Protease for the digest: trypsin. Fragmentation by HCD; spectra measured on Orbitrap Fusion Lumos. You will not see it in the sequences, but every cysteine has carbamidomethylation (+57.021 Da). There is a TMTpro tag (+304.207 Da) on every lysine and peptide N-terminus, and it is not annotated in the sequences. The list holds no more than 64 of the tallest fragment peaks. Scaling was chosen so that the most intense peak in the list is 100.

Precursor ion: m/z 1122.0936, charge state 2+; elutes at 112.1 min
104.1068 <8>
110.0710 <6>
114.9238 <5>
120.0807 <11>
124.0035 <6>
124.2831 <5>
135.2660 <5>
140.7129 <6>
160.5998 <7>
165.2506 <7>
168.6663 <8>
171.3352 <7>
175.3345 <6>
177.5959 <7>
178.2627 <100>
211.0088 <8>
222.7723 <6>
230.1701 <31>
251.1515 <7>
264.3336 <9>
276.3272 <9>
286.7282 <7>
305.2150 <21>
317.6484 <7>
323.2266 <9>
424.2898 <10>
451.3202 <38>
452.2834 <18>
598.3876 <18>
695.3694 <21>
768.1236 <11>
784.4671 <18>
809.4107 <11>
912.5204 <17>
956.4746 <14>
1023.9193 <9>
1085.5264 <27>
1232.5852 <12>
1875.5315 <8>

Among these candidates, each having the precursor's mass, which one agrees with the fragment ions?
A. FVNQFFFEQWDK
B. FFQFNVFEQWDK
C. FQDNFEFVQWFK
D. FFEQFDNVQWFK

The answer is FQDNFEFVQWFK, option C.

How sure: confident
What each peak is: Imm-F 120.0807; whole tag 305.2150; a1 424.2898; y1 451.3202; b1 452.2834; y2 598.3876; b3 695.3694; y3 784.4671; b4 809.4107; y4 912.5204; b5 956.4746; b6 1085.5264; b7 1232.5852